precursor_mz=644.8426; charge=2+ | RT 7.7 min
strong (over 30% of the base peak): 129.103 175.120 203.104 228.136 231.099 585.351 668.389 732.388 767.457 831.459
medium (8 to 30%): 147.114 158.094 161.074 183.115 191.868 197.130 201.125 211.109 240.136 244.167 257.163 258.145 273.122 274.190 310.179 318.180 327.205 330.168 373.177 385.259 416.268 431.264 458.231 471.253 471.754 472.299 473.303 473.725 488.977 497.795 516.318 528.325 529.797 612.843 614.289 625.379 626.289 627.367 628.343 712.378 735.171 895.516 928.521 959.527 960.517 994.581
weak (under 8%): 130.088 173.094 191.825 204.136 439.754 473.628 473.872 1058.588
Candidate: TEVQVM[Oxidation]GGARPK
Chance of being right: 0.99
PTMs: oxidation on M6
Molecular formula: C53H93N17O18S
Monoisotopic mass: 1287.6605 Da
Precursor error: +7.9 ppm
Cleavages seen: 8 of 11
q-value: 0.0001
Source protein: G-protein coupled receptor-associated sorting protein 2 (GPRASP2, Q96D09)
Position in protein: 76-87
Peak identities:
y1+: 147.11
y2+: 244.17
y5+: 528.33
y6+: 585.35
y7+: 732.39
y8+: 831.46
y10+: 1058.59
y10++: 529.80
b2+: 231.10
b3+: 330.17
b4+: 458.23
y1-H2O+: 129.10
y1-NH3+: 130.09
y7-CH4SO+: 668.39
y8-CH4SO+: 767.46
y9-CH4SO+: 895.52
y9-NH3++: 471.75
y10-CH4SO+: 994.58
y10-CH4SO++: 497.80
a2+: 203.10
parent-CH4SO++: 612.84
int VQV: 327.21

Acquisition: The sample was prepared from Homo sapiens. Sample details: strain: HEK293T; material: cells; genotype: stable expression of C-terminal SFB-tagged SLX4IP; treatment: untreated; extract: tandem affinity purification (streptavidin and S-protein beads). The peptides come from proteins digested with trypsin. Instrument = Q Exactive; fragmentation = HCD.